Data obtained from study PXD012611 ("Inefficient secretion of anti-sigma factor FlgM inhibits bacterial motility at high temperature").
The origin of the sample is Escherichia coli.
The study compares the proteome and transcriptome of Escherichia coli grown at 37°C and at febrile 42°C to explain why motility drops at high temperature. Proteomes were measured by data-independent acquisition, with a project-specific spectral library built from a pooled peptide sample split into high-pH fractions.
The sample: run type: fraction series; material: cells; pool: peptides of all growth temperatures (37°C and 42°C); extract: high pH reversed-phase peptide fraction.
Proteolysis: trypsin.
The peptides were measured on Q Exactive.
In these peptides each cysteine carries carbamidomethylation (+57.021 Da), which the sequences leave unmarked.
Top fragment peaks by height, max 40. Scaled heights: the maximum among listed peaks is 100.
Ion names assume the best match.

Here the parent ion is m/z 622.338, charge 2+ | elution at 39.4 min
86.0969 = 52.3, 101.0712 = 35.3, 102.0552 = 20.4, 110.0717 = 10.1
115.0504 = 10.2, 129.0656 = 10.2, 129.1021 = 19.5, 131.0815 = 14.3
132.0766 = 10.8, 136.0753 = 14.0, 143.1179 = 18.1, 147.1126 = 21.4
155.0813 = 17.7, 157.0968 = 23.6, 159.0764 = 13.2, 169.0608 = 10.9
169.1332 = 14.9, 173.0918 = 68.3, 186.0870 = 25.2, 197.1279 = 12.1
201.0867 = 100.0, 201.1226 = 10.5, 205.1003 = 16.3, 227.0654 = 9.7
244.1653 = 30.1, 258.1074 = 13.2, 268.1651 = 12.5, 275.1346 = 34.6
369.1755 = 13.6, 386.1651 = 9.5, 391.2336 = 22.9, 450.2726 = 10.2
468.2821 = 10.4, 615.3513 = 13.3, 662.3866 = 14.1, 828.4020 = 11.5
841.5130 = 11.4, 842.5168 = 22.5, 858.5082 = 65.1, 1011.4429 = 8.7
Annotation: imm(Q) = 101.0712; imm(E) = 102.0552; y1-H2O = 129.1021; y1 = 147.1126; a2 = 173.0918; b2 = 201.0867; y2 = 244.1653; b3 = 258.1074; PVA internal = 268.1651; b4 = 386.1651; y3 = 391.2336; PVATV internal = 468.2821; PVATVF internal = 615.3513; y6 = 662.3866; y8 = 858.5082
Proposed sequence: AEGQPVATVFPK (almost certain)
Calculated monoisotopic mass: 1242.6608 Da
Matched intensity: 53%
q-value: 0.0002
Source protein: Bifunctional polyhydroxybutyrate synthase / ABC transporter periplasmic binding protein (ydcS, P76108)
Position in protein: 266-277
Neutral mass: 1242.661 Da
Residues the ladder does not order: A1-E2, P5-V6, A7-V9